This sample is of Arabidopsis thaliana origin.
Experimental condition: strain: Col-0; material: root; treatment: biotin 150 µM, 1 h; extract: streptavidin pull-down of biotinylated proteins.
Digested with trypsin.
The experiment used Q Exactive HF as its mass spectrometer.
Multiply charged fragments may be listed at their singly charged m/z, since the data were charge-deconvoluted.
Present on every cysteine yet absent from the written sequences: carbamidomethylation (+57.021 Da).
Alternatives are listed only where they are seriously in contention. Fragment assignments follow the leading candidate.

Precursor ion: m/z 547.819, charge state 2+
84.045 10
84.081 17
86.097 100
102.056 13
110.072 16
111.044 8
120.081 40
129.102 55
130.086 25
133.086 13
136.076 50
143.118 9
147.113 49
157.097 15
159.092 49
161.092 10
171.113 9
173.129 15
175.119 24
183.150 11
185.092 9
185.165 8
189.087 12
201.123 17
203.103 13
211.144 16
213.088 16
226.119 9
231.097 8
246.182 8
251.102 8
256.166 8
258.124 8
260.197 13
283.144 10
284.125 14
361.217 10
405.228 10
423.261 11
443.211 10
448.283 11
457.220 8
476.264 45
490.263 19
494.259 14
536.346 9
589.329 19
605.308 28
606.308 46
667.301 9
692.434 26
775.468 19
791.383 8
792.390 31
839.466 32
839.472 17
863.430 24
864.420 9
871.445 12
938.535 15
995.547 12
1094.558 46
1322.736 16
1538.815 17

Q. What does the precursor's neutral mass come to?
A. Neutral mass = 2 × (m/z − 1.00728) = 1093.623 Da.

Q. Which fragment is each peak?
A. 147.113 -> y1 | 260.197 -> y2 | 423.261 -> y3 | 536.346 -> y4 | 692.434 -> y6 | 839.472 -> y7 | 938.535 -> y8 | 157.097 -> b2 | 256.166 -> b3 | 130.086 -> y1-17 | 775.468 -> y7-64 | 129.102 -> a2 | 84.081 -> immonium K-17 | 86.097 -> immonium L/I | 136.076 -> immonium Y

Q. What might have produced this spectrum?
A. VGVM(+15.99)GVIYLK
Confidence: 99%
Alternatives: -